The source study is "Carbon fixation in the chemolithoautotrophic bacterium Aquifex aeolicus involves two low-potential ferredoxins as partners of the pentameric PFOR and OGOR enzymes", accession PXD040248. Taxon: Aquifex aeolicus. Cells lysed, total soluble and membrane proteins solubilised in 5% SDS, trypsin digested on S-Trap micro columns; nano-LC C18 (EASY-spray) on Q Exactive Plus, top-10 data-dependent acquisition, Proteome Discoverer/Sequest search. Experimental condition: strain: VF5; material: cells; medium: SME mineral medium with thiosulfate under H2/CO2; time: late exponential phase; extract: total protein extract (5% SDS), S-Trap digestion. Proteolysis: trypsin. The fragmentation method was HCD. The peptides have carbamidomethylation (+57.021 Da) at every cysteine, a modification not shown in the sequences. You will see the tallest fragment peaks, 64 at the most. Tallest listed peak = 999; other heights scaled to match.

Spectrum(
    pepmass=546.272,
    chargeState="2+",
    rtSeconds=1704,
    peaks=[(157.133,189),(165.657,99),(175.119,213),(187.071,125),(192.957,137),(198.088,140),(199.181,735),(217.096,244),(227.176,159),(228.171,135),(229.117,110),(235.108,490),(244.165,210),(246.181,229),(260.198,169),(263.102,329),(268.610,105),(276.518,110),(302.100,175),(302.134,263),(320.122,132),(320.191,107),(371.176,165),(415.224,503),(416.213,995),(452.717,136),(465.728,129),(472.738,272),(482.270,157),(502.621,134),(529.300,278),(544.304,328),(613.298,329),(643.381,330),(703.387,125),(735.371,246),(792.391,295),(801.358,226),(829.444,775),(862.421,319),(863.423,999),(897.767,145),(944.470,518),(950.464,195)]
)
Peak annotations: y4 at 416.21, y5 +K at 544.30, y6 +V at 643.38, y8 +GE at 829.44, y8++ at 415.22, y9 +D at 944.47, y9++ at 472.74, b2 +FD at 263.10, b3 +G at 320.12, y3-NH3 at 302.13, a2 at 235.11, internal-GE at 187.07, internal-VK at 228.17, internal-EV at 229.12, internal-DGE at 302.10
Plausible peptides:
1. FDGEVKPGDK (prob. 0.99)
PTMs: none; Chemical formula: C48H74N12O17; Calculated monoisotopic mass: 1090.5295 Da; Intensity explained: 45%; Bonds covered: 6 of 9; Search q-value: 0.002; Source protein: Elongation factor 4 (lepA, O67618); Position in protein: 215-224; Species: Aquifex aeolicus; Precursor neutral mass: 1090.529 Da